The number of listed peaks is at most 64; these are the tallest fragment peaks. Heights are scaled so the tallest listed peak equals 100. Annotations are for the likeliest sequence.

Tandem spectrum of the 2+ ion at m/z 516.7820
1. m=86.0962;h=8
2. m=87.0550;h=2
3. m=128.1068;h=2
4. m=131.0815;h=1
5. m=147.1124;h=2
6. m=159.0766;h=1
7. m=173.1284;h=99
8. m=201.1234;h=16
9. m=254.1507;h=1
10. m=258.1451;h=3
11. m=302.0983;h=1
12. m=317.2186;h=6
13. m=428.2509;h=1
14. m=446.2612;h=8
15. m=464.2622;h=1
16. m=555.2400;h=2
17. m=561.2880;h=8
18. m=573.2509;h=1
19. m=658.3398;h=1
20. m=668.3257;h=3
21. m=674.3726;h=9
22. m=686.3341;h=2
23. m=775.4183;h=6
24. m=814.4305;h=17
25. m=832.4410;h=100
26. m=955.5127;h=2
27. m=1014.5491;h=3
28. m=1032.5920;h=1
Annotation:
ion	m/z
L/I immonium	86.0962
internal GT-CO	131.0815
y1	147.1124
internal GT	159.0766
a2	173.1284
b2	201.1234
b3	258.1451
internal DEG	302.0983
y3	317.2186
y4-H2O	428.2509
y4	446.2612
y9-H2O²⁺	464.2622
y5	561.2880
y6	674.3726
y7	775.4183
y8-H2O	814.4305
y8	832.4410
Candidate: SIGTIDEGLK
Certainty: 99%
PTMs: none
Chemical formula: C44H77N11O17
Mass error: -0.4 ppm
Protein match: Flagellin (TDE_1477, Q73MN1)
Position in protein: 199-208
Measured neutral mass: 1031.549 Da
Residues the ladder does not order: S1-I2, G8-L9

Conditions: Proteins were subjected to digestion with trypsin. Acquired on LTQ Orbitrap. These are deconvoluted peaks, so an ion of higher charge, the precursor included, can appear at its 1+ m/z.